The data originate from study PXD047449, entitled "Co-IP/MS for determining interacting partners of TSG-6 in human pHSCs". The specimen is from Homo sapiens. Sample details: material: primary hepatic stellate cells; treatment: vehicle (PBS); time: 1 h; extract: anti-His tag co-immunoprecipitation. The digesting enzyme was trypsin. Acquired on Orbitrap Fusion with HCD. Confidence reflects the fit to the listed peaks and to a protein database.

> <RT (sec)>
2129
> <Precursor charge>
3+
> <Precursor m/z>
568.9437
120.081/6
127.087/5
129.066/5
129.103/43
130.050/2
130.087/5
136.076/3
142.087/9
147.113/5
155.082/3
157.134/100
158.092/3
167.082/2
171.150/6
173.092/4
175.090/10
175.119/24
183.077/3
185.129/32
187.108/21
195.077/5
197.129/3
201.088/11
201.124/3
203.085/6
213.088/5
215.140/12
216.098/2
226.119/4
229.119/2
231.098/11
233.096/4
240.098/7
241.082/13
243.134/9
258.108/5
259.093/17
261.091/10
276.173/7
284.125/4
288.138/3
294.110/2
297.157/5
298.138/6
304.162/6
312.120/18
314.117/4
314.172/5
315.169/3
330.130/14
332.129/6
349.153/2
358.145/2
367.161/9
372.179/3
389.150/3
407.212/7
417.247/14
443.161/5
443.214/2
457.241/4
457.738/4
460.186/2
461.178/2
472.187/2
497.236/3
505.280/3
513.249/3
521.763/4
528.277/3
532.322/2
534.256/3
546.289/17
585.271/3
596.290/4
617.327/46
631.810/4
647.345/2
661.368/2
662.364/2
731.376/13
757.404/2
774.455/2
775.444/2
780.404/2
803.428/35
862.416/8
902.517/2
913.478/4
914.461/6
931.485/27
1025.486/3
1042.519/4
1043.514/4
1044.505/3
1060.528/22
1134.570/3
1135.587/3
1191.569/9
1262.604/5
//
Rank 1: ALEEAMEQK[Carboxymethyl]AELER (prob. 75%)
Ion assignments: a2 (157.134), y1-NH3 (158.092), EA-CO internal (173.092), AM-CO internal (175.090), y1 (175.119), EA-H2O internal (183.077), b2 (185.129), EA internal (201.088), AM internal (203.085), LE-CO internal (215.140), EE-CO internal (231.098), ME-CO internal (233.096), EQ-H2O internal (240.098), EE-H2O internal (241.082), LE internal (243.134), EQ internal (258.108), EE internal (259.093), ME internal (261.091), y2 (304.162), EEA-H2O internal (312.120), EAM-H2O internal (314.117), b3 (314.172), QK[Carboxymethyl] internal (315.169), EEA internal (330.130), EAM internal (332.129), LEE internal (372.179), MEQ internal (389.150), y3 (417.247), b4 (443.214), y7-H2O^2 (457.241), y7-NH3^2 (457.738), AMEQ internal (460.186), y8-H2O^2 (521.763), y4-H2O (528.277), y4 (546.289), y9^2 (596.290), y5 (617.327), y10^2 (631.810), y6 (803.428), y7-H2O (913.478), y7-NH3 (914.461), y7 (931.485), y8-H2O (1042.519), y8-H2O+i (1043.514), y8 (1060.528), y9 (1191.569), y10 (1262.604)